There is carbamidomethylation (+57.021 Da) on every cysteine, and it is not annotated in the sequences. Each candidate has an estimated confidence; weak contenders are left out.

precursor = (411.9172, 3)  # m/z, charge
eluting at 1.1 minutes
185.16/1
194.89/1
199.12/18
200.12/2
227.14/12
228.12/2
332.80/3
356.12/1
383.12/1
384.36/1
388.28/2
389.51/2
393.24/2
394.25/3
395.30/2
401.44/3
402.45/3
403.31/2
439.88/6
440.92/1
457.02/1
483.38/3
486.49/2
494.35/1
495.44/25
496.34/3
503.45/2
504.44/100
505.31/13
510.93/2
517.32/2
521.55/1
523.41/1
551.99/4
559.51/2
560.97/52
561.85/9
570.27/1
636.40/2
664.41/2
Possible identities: {"ILETLFEIKK": "secure, 99%"}
Modified residues: none; Formula: C59H100N12O16; Matched intensity: 74%; Backbone bonds with an ion: 6 of 9; Residues whose order the peaks leave open: E7-K10
Fragment ions:
ion	m/z
a2	199.12
b2	227.14
y5++	332.80
y6++	389.51
y7++	439.88
y8-H2O++	495.44
y8++	504.44
y4	517.32
y9++	560.97

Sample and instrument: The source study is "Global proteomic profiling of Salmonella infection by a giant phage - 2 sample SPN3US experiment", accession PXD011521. Digest: trypsin. Instrument used: LTQ Orbitrap Velos. Fragments were measured at unit resolution, so match them within 0.5 m/z.